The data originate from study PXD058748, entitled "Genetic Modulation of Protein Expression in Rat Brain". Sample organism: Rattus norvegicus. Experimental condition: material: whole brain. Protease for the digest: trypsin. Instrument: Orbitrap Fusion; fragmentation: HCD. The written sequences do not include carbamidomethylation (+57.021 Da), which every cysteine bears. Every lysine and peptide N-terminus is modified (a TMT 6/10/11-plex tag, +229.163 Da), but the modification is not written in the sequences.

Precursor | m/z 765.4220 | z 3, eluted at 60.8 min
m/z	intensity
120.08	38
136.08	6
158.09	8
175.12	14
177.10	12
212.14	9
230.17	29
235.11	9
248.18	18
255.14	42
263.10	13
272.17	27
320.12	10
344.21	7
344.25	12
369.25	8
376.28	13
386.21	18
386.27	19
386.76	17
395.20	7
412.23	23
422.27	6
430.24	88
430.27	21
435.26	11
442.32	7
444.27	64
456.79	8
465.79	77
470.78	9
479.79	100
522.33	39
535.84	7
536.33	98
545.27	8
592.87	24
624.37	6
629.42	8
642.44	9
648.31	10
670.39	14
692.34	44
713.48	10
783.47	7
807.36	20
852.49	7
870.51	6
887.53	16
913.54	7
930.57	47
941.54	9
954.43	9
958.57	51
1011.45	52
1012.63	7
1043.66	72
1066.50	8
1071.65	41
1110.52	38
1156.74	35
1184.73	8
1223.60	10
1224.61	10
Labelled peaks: 175.12 y1 +R, 272.17 y2 +P, 430.24 y4 +GT, 545.27 y5 +D, 692.34 y6 +F, 807.36 y7 +D, 954.43 y8 +F, 1011.45 y9 +G, 1110.52 y10 +V, 1223.60 y11 +I, 386.27 b1 +R, 344.21 b4^2 +PFG, 887.53 b6 +IS, 444.27 b6^2, 958.57 b7 +A, 479.79 b7^2, 1071.65 b8 +L, 536.33 b8^2, 1184.73 b9 +I, 592.87 b9^2, 158.09 y1-NH3, 255.14 y2-NH3, 412.23 y4-H2O, 670.39 b4-NH3, 783.47 b5-NH3, 870.51 b6-NH3, 435.26 b6-H2O^2, 941.54 b7-NH3, 470.78 b7-H2O^2, 930.57 a7, 1043.66 a8, 1156.74 a9, 235.11 internal-FD-CO, 263.10 internal-FD, 320.12 internal-GFD, 120.08 immonium F, 230.17 whole tag, 1224.61 y11 M+1
Proposed peptide: RPFGISALIVGFDFDGTPR (confidence 99%)
PTMs: only the fixed ones
Calculated mass: 2293.2422 Da
Precursor error: +0.9 ppm
Cleavages seen: 14 of 18
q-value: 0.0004
Precursor neutral mass: 2293.244 Da